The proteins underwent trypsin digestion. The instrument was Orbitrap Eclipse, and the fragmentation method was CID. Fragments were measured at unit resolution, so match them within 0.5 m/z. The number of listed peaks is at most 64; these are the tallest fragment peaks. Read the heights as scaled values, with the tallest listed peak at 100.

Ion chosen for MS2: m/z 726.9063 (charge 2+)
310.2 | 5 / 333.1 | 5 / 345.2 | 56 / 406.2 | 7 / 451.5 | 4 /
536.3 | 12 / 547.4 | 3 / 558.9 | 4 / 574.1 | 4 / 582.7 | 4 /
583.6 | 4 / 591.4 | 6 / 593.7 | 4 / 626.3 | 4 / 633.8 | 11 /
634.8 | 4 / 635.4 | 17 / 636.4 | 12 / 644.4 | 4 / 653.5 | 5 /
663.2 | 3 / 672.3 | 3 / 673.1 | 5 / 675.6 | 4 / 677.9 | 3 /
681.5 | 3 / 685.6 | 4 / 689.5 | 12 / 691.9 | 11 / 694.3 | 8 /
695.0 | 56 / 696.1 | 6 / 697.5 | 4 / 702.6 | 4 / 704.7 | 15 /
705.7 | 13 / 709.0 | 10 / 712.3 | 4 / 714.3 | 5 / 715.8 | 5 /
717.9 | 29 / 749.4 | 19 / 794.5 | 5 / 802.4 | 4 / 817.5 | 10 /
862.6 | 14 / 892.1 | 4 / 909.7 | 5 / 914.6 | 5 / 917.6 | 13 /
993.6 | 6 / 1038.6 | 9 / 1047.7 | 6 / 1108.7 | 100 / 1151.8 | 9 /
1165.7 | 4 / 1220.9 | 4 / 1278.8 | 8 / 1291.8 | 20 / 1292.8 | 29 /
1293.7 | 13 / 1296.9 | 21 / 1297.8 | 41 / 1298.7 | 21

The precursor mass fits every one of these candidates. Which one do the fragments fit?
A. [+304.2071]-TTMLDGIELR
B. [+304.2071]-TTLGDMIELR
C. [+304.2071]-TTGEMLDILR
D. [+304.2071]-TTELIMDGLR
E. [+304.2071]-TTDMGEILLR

Pick D, [+304.2071]-TTELIMDGLR.

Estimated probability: 0.99
Assignments:
mz,ion
345.2,y3
591.4,y5
817.5,y7
1047.7,y9
406.2,b1
636.4,b3
749.4,b4
862.6,b5
993.6,b6
1108.7,b7
1165.7,b8
1278.8,b9
717.9,p-H2O 2+